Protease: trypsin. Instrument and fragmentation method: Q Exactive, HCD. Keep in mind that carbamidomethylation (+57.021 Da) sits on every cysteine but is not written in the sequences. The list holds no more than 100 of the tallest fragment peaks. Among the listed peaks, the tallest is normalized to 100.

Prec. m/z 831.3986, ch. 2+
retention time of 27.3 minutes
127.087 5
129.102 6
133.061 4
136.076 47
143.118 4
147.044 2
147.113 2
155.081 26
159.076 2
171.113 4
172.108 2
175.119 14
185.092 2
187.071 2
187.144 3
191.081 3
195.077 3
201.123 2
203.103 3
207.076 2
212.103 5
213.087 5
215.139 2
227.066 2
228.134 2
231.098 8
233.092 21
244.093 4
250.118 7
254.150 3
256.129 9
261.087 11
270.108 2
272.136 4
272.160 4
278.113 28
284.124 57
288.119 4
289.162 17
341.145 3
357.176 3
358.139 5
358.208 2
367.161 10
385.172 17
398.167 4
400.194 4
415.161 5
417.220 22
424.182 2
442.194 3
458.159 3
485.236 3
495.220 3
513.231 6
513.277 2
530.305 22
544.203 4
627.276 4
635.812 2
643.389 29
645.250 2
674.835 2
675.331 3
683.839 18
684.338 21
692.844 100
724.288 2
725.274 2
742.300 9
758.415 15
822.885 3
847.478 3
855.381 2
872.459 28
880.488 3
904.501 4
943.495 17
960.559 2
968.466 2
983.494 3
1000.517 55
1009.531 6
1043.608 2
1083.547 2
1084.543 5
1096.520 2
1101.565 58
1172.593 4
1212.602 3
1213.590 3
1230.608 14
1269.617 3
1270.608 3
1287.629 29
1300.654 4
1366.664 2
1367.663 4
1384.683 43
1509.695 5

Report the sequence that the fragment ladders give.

For the precursor at m/z 831.3986 in charge state 2+, the neutral mass is 1660.783 Da.

y series, read from the C-terminus, beginning at water plus a proton (19.018):
y1 175.119: +156.101 = R
y2 289.162: +114.043 = N
y3 417.220: +128.058 = Q
y4 530.305: +113.085 = L/I
y5 643.389: +113.084 = L/I
y6 758.415: +115.026 = D
y7 872.459: +114.044 = N
y8 943.495: +71.036 = A
y9 1000.517: +57.022 = G
y10 1101.565: +101.048 = T
y11 1230.608: +129.043 = E
y12 1287.629: +57.021 = G
y13 1384.683: +97.054 = P
Intact peptide (MH+) less the final y ion: 277.11 = a gap that may be N + Y (this step gives no order)

These steps get as far as (277.11 Da)PGETGANDLLQNR, leaving the gaps open. L is written for L/I.

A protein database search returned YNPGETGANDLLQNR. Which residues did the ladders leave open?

YN weighs 277.106, for the gap of 277.11.
Whole peptide: calculated 1660.781 Da, measured 1660.783.

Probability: 99%
Annotated peaks: 175.12 = y1; 289.16 = y2; 417.22 = y3; 530.31 = y4; 643.39 = y5; 758.42 = y6; 872.46 = y7; 943.50 = y8; 1000.52 = y9; 1101.57 = y10; 1230.61 = y11; 1287.63 = y12; 1384.68 = y13; 692.84 = y13^2+; 278.11 = b2; 272.14 = y2-NH3; 400.19 = y3-NH3; 513.28 = y4-NH3; 983.49 = y9-NH3; 1083.55 = y10-H2O; 1084.54 = y10-NH3; 1212.60 = y11-H2O; 1213.59 = y11-NH3; 1269.62 = y12-H2O; 1270.61 = y12-NH3; 1366.66 = y13-H2O; 1367.66 = y13-NH3; 683.84 = y13-H2O^2+; 684.34 = y13-NH3^2+; 261.09 = b2-NH3; 358.14 = b3-NH3; 415.16 = b4-NH3; 544.20 = b5-NH3; 645.25 = b6-NH3; 250.12 = a2; 822.89 = precursor-NH3^2+; 127.09 = PG-CO internal; 155.08 = PG internal; 159.08 = TG internal; 187.07 = GE internal; 203.10 = ET-CO internal; 212.10 = NP internal; 213.09 = ET-H2O internal; 231.10 = ET internal; 270.11 = GET-H2O internal; 284.12 = PGE internal; 288.12 = GET internal; 385.17 = PGET internal; 398.17 = NPGE internal; 442.19 = PGETG internal; 513.23 = PGETGA internal; 136.08 = Imm-Y